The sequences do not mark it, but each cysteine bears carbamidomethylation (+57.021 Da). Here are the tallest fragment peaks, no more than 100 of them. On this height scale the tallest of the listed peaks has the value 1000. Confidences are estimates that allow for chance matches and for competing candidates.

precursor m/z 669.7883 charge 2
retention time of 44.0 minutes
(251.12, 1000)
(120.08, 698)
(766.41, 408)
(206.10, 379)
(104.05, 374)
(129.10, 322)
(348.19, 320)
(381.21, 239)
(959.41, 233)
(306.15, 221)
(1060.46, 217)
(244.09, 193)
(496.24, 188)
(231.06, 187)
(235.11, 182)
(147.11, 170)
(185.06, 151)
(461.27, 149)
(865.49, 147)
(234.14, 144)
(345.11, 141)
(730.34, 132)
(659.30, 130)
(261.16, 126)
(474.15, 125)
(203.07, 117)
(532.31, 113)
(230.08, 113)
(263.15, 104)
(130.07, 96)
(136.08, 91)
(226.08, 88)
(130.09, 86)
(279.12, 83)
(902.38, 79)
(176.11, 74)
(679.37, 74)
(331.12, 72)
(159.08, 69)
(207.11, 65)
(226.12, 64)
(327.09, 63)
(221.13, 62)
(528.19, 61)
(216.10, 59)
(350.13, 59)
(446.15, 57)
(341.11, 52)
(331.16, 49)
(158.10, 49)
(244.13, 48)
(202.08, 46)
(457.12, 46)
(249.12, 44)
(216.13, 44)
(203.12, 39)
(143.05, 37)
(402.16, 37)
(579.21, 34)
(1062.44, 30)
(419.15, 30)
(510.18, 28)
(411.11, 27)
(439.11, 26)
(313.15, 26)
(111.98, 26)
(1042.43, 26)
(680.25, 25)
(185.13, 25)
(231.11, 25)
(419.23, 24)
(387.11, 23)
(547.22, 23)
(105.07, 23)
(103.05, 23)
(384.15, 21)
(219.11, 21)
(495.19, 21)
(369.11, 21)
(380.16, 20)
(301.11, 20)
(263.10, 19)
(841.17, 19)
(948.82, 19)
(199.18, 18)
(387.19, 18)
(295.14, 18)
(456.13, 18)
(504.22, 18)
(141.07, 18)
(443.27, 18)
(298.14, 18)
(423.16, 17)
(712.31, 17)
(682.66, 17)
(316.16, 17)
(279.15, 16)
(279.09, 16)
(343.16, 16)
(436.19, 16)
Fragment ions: 104.05: Imm-M, 120.08: Imm-F, 129.10: y1-H2O, 130.09: y1-NH3, 136.08: Imm-Y, 141.07: internal-TG-H2O, 147.11: y1, 159.08: internal-TG, 207.11: internal-AY-CO, 216.10: internal-TGG, 216.13: y2-H2O, 221.13: internal-FT-CO, 230.08: internal-GGD, 231.11: internal-FT-H2O, 234.14: y2, 235.11: internal-AY, 244.09: internal-GDA, 249.12: internal-FT, 251.12: a2, 263.10: internal-DF, 279.12: b2, 301.11: internal-GGDA, 306.15: internal-FTG, 331.12: internal-TGGD, 350.13: internal-DAY, 380.16: b3, 381.21: y3, 496.24: y4, 659.30: y5, 730.34: y6, 902.38: y8, 959.41: y9, 1060.46: y10
Best match: MFTGGDAYDFSK - 99%
Mods: none
Calculated mass: 1337.5598 Da
Cleavages seen: 9 of 11
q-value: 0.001
Source protein: 5'-nucleotidase (TPE_0395, S6A2R0)
Position in protein: 522-533
Peptide ends: one end was not made by the enzyme

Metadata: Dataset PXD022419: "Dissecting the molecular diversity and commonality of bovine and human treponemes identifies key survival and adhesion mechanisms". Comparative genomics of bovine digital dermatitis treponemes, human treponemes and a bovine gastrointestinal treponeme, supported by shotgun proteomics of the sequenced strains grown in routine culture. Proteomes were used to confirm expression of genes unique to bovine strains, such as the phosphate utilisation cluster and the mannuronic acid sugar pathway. Conditions of this sample: organism: Treponema pedis; material: cell pellet. Protease: trypsin. Which instrument? Q Exactive.